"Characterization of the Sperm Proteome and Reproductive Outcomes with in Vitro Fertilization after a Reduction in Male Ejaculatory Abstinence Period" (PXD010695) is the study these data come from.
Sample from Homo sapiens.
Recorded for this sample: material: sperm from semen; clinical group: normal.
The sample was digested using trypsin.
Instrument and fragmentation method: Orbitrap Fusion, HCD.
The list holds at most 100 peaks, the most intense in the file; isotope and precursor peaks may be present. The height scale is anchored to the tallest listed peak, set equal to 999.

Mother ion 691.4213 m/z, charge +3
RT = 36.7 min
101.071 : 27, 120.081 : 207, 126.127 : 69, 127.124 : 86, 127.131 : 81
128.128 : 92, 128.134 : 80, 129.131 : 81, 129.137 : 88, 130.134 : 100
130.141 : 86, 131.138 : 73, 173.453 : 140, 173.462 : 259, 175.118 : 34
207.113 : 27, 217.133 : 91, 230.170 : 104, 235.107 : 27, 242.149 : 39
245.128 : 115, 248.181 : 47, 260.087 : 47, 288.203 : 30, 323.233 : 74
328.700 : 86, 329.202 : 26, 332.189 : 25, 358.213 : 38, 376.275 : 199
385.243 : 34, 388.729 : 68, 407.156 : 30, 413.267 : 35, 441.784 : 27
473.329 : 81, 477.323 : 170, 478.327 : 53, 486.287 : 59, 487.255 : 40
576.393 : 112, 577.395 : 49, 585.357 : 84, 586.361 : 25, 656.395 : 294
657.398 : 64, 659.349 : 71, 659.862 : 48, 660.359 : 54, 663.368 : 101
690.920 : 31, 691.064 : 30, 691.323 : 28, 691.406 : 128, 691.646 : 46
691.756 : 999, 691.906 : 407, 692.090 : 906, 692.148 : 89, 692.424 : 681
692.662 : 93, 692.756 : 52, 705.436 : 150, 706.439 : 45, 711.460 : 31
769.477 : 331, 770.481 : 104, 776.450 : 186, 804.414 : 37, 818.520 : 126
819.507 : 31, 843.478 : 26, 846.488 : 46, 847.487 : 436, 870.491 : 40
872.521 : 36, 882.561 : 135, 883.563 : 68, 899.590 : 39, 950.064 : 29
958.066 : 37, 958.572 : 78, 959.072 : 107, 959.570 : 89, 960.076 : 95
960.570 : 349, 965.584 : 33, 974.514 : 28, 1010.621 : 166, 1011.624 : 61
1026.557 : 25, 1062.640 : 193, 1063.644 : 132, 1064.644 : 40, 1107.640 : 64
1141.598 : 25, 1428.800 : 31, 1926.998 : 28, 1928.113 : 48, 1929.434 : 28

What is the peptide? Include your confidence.
[+229.1629]-NAAVALLQPFLEVTK[+229.1629] (confident)

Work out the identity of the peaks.
imm Q 101.071; imm F 120.081; reporter ion 126.127; reporter ion 127.124; reporter ion 127.131; reporter ion 128.128; reporter ion 128.134; reporter ion 129.131; reporter ion 129.137; reporter ion 130.134; reporter ion 130.141; reporter ion 131.138; cleaved tag 230.170; int. AAV 242.149; int. PFL 358.213; y1 376.275; y2 477.323; y2 13C 478.327; b3 486.287; int. PFLE 487.255; y3 576.393; y3 13C 577.395; b4 585.357; b4 13C 586.361; b5 656.395; b5 13C 657.398; y4 705.436; y4 13C 706.439; b6 769.477; b6 13C 770.481; y5 818.520; b7 882.561; b7 13C 883.563; y6 965.584; b8 1010.621; b8 13C 1011.624; y7 1062.640; y7 13C 1063.644; y7 13C2 1064.644

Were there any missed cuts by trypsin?
No missed sites.

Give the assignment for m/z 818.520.
The peak at m/z 818.520 is assigned to y5, which represents the last 5 residues (LEVTK), charge 1+.

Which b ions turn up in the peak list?
b3, b4, b5, b6, b7 and b8.